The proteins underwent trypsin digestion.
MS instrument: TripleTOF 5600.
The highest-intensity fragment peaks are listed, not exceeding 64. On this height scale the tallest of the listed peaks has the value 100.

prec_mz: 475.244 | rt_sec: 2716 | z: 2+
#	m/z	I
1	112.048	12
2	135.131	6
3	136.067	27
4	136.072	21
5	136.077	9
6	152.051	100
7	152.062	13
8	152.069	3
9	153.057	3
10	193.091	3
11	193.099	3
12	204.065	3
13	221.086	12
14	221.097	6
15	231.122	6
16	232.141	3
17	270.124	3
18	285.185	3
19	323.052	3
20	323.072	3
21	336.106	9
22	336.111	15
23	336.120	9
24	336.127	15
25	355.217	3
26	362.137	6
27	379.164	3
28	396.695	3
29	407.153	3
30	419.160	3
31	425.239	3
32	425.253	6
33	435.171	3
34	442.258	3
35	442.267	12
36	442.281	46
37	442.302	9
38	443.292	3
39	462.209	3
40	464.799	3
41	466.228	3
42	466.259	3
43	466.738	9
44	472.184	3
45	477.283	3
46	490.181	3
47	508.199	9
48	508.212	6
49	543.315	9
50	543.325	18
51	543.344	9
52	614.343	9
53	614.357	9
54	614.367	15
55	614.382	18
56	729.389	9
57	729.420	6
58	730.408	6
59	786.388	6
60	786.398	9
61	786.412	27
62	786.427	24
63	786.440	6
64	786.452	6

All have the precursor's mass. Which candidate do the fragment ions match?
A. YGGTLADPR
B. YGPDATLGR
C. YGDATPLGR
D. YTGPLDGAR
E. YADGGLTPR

The answer is YGDATPLGR, option C. Count the b and y ions that match: 3 for A, 3 for B, 9 for C, 1 for D and 3 for E.

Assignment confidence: very strong
Annotation:
232.141	y2
442.281	y4
543.325	y5
614.367	y6
729.389	y7
786.412	y8
336.120	b3
407.153	b4
508.199	b5
425.253	y4-NH3
193.099	a2
379.164	a4
136.077	Y immonium